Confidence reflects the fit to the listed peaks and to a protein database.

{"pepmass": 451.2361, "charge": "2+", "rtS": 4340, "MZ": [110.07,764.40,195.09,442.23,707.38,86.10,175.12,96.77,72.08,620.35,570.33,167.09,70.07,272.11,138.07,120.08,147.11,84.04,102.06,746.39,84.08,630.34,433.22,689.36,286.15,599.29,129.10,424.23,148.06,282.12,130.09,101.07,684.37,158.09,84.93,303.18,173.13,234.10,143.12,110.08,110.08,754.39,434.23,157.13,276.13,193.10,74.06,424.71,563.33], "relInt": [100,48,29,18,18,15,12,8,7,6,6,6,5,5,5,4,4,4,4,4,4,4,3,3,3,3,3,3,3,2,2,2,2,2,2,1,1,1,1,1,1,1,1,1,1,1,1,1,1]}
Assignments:
| m/z | ion |
|---|---|
| 110.07 | imm. H |
| 764.40 | y7+ |
| 195.09 | b2+ |
| 442.23 | precursor-H2O++ |
| 707.38 | y6+ |
| 86.10 | imm. L/I |
| 175.12 | y1+ |
| 620.35 | y5+ |
| 167.09 | a2+ |
| 120.08 | imm. F |
| 84.04 | imm. Q-NH3 |
| 746.39 | y7-H2O+ |
| 433.22 | y3-NH3+ |
| 689.36 | y6-H2O+ |
| 286.15 | y2-NH3+ |
| 599.29 | b6+ |
| 282.12 | b3+ |
| 101.07 | imm. Q |
| 158.09 | y1-NH3+ |
| 303.18 | y2+ |
| 276.13 | internal FQ |
| 563.33 | y4+ |
Peptide candidates:
* HGSGLFQR [confident, 99%]
Calculated mass: 900.4566 Da
Intensity explained: 79%
Precursor neutral mass: 900.458 Da

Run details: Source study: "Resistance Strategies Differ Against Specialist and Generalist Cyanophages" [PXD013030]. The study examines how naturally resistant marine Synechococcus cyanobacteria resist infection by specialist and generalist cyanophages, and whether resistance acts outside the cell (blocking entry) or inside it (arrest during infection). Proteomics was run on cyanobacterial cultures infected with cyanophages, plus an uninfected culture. Sample details: organism: Synechococcus; treatment: cyanophage infection. The proteins were cleaved with trypsin. MS instrument: Q Exactive | fragmentation: HCD.